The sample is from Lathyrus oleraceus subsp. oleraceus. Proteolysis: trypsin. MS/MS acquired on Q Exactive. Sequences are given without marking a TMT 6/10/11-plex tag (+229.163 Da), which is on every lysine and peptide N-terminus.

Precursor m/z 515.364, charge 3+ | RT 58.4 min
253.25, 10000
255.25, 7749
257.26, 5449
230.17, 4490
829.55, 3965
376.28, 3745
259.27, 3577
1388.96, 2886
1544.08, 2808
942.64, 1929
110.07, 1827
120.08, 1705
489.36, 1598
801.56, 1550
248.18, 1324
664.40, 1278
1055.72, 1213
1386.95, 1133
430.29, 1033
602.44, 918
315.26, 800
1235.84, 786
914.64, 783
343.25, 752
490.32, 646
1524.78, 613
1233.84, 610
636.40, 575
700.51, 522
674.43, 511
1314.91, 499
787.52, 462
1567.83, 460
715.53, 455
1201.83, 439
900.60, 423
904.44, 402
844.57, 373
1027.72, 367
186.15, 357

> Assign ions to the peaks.
376.28 = y1 +K | 489.36 = y2 +L | 602.44 = y3 +I | 715.53 = y4 +I | 844.57 = y5 +E | 1201.83 = y6 +K | 343.25 = b1 +L | 700.51 = b2 +K | 829.55 = b3 +E | 942.64 = b4 +I | 1055.72 = b5 +I | 315.26 = a1 | 801.56 = a3 | 914.64 = a4 | 1027.72 = a5 | 1544.08 = prec | 230.17 = tag ion

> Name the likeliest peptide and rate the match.
- LKEIILK | almost certain

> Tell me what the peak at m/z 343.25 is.
The ion b1 gives the peak at m/z 343.25; it corresponds to the first residue (L), charge 1+.